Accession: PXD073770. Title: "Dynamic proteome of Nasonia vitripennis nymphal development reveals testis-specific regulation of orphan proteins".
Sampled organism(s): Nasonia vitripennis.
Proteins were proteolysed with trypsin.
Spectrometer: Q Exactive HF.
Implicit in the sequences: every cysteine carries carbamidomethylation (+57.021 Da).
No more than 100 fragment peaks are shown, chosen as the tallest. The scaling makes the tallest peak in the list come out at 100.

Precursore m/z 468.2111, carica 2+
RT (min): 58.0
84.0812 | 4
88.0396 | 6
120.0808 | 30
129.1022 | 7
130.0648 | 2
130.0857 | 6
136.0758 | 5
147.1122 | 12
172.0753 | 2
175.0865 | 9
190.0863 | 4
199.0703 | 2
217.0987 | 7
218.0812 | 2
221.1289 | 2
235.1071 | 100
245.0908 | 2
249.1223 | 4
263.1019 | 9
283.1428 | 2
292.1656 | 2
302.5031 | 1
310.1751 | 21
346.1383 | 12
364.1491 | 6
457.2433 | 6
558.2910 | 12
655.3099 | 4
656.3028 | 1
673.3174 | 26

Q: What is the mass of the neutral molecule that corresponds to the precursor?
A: 934.408 Da = 2 × (m/z − 1.00728).

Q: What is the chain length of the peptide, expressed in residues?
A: 7 residues.

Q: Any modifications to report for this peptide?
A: Modifications to report: none.

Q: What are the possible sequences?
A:
1) DFDTFYK, probability 0.99

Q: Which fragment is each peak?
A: 235.1071 (a2) | 120.0808 (Imm-F) | 673.3174 (y5) | 310.1751 (y2) | 346.1383 (int. FDT-H2O) | 558.2910 (y4) | 147.1122 (y1) | 263.1019 (b2) | 129.1022 (y1-H2O) | 364.1491 (int. FDT) | 88.0396 (a1) | 130.0857 (y1-NH3) | 457.2433 (y3) | 136.0758 (Imm-Y) | 655.3099 (y5-H2O) | 84.0812 (Imm-K-NH3) | 249.1223 (int. TF) | 245.0908 (b2-H2O) | 292.1656 (y2-H2O) | 221.1289 (int. TF-CO)

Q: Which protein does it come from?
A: Uncharacterized protein (100118565, A0A7M6UW47), residues 119 to 125.

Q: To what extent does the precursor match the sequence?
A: The theoretical m/z is 468.2109, which gives an error of +0.4 ppm.